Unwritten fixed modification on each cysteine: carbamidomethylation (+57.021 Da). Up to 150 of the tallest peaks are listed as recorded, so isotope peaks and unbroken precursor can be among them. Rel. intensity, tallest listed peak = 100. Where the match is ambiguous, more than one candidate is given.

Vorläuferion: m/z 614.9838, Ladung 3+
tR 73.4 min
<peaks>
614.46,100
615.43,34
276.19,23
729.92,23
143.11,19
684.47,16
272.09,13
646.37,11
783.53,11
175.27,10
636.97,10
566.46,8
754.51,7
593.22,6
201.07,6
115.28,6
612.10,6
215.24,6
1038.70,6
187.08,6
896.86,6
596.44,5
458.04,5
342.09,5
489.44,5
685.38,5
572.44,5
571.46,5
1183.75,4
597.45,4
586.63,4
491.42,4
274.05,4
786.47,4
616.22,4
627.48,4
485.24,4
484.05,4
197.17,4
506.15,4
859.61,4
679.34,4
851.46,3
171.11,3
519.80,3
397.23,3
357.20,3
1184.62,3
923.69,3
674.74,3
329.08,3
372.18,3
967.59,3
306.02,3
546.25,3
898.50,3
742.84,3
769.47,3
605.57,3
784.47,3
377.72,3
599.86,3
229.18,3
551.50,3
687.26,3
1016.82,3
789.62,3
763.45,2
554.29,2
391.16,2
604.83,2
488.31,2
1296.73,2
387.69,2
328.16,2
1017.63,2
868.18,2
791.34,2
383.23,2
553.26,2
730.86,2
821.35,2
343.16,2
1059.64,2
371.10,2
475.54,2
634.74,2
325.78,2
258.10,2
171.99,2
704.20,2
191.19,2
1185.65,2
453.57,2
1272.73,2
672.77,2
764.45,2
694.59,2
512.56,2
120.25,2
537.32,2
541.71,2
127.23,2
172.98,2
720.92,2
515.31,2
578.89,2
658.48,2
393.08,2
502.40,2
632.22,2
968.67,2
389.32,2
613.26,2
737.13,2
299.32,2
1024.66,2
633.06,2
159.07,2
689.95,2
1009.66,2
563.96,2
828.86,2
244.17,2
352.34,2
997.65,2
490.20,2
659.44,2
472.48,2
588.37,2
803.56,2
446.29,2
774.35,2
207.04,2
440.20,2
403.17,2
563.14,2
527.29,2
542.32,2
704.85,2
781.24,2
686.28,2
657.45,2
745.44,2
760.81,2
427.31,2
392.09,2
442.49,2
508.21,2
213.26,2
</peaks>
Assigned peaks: y1 +R = 175.27, y2 +T = 276.19, y3 +D = 391.16, y5 +HV = 627.48, y6 +G = 684.47, y7 +V = 783.53, y9 +AL = 967.59, y10 +A = 1038.70, y10²⁺ = 519.80, y12 +SF = 1272.73, y12²⁺ = 636.97, y14²⁺ +GE = 729.92, y15²⁺ +I = 786.47, b2 +AA = 143.11, b3 +E = 272.09, b5 +IG = 442.49, b7 +ES = 658.48, y4-H2O = 472.48, a2 = 115.28, a3 = 244.17, F immonium = 120.25, y6+i = 685.38, y9+i = 968.67
First choice: AAEIGESFAALVGHVDTR (99%)
Mass error: +1.3 ppm
Observed mass: 1841.930 Da
Order not shown by the fragments: A10-L11, H14-V15

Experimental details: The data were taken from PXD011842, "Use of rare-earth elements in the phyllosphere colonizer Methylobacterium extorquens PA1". The sample was sourced from Methylorubrum extorquens PA1. Recorded for this sample: strain: PA1; material: bacterial cells. Digestion was done with trypsin. The peptide ions were fragmented by HCD; the mass spectrometer was Orbitrap Fusion. Expect fragment mass errors of up to 0.5 m/z.